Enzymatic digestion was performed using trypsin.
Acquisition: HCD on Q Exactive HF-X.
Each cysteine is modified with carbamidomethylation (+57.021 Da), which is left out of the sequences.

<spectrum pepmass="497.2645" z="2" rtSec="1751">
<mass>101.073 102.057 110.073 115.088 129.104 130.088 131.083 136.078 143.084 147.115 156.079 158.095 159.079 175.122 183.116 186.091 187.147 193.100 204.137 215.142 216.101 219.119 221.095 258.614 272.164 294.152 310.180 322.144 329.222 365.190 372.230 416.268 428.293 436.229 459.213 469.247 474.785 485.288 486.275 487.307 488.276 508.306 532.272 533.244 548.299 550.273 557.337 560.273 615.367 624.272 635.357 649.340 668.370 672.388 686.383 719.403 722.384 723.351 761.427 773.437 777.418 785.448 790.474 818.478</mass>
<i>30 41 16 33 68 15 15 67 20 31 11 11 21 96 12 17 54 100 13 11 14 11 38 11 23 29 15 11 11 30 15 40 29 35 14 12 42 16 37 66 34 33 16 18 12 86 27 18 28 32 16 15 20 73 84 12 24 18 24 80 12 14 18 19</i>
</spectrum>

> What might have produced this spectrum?
GYTGQAGAIR
Probability: 99%

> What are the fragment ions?
101.073 -> imm(Q) | 136.078 -> imm(Y) | 158.095 -> y1-NH3 | 175.122 -> y1 | 193.100 -> a2 | 221.095 -> b2 | 294.152 -> a3 | 322.144 -> b3 | 416.268 -> y4 | 487.307 -> y5 | 615.367 -> y6 | 672.388 -> y7 | 773.437 -> y8

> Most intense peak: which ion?
m/z 193.100 is assigned as a2, that is, the first 2 residues (GY), charge 1+, minus CO.